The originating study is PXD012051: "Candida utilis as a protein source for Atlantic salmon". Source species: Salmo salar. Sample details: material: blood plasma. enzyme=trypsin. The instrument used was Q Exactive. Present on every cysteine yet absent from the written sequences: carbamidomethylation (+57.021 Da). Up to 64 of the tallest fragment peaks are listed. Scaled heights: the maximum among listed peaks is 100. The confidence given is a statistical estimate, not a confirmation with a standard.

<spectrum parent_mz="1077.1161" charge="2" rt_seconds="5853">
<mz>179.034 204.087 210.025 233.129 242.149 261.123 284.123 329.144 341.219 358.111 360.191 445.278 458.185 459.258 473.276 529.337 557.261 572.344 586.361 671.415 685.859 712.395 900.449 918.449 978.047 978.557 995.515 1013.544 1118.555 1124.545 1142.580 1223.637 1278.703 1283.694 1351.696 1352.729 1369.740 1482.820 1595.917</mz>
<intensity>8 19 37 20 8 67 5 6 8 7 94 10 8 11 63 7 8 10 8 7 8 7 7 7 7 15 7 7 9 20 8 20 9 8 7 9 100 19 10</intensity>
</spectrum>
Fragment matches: 712.395 [y6], 900.449 [y8 +GM], 1013.544 [y9 +L], 1369.740 [y12 +PMK], 1482.820 [y13 +I], 1595.917 [y14 +I], 978.047 [y17^2 +PYV], 459.258 [b4], 671.415 [b6 +VI], 995.515 [y9-H2O], 1351.696 [y12-H2O], 1352.729 [y12-NH3], 360.191 [internal VPY], 473.276 [internal PYVI], 586.361 [internal PYVII], 978.557 [y17^2 iso1]
Call: VVPYVIIPMKLGMHSIEVK
Probability correct: 0.90
Other contenders: none found
Modified residues: none; Formula: C101H169N23O24S2; Error: +1.1 ppm; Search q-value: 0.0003; Precursor neutral mass: 2152.218 Da; Residues the ladder does not order: P3-Y4, P8-K10, G12-M13, H14-K19